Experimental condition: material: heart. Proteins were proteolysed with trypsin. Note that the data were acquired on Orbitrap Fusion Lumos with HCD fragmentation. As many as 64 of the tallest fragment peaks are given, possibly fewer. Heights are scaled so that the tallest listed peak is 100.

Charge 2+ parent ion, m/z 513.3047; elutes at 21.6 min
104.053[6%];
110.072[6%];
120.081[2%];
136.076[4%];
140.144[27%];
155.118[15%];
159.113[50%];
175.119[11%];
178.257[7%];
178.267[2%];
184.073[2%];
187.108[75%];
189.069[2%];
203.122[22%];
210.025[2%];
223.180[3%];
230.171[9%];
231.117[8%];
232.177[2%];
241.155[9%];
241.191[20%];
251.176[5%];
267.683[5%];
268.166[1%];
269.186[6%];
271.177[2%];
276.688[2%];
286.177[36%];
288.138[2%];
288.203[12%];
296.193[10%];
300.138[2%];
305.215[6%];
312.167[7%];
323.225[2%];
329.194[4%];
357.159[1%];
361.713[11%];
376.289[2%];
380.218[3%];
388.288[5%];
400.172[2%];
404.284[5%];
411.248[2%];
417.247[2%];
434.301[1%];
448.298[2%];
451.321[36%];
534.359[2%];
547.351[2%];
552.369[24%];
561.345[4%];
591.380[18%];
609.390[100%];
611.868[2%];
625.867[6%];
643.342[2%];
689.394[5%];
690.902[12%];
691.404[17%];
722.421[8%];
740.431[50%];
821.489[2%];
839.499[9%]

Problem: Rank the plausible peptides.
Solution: SVVMGTK[+304.2071]
Certainty: confident

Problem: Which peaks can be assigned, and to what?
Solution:
- imm M, 104.05
- a2, 159.11
- b2, 187.11
- internal-MG, 189.07
- internal-VM-CO, 203.12
- internal-VM, 231.12
- b3-H2O, 268.17
- b3, 286.18
- internal-VMG, 288.14
- tag ion, 305.22
- y4-H2O++, 361.71
- y5-H2O++, 411.25
- y1, 451.32
- y2-H2O, 534.36
- y2, 552.37
- y3-H2O, 591.38
- y3, 609.39
- y4-H2O, 722.42
- y4, 740.43
- y5-H2O, 821.49
- y5, 839.50